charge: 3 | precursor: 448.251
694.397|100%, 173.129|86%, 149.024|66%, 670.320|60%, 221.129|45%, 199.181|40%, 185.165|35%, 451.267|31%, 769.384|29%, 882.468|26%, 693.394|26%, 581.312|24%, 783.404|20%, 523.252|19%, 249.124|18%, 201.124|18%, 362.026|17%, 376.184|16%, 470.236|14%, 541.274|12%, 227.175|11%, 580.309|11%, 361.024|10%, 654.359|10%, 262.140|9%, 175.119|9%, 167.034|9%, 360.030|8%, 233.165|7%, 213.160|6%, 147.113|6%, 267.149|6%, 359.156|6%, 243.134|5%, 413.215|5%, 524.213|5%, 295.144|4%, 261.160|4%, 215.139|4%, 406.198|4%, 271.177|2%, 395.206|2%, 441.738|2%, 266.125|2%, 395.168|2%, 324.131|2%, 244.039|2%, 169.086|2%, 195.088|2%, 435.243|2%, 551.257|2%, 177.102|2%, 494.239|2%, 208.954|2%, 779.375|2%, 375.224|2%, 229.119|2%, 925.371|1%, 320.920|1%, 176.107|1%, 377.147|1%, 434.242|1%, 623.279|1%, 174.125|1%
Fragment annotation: y1 = 147.113, y3 = 413.215, y4 = 470.236, y5 = 541.274, y6 = 654.359, y7 = 769.384, y8 = 882.468, y8 2+ = 441.738, b2 = 213.160, y3-H2O = 395.206, a2 = 185.165, internal AGH = 266.125, internal GHE = 324.131, internal FID = 376.184, internal AGHE = 395.168
Candidate peptides:
#1 VITFIDLAGHEK [0.99]
Mods: none
Share of listed intensity explained: 19%
Cleavages seen: 8 of 11
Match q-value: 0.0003
Protein: GTP-binding protein 1 (Gtpbp1, O08582)
Protein positions: 247-258
Neutral mass: 1341.731 Da

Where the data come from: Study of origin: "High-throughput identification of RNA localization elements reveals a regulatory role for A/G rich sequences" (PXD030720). Organism(s): Mus musculus. Sample conditions: material: RNA pull-down eluate from differentiated neuronal cell lysate; extract: desthiobiotinylated RNA affinity purification. Protease used: trypsin. Measurements were performed with Q Exactive HF as the instrument. The software merged each recognised isotope cluster into one peak at charge 1.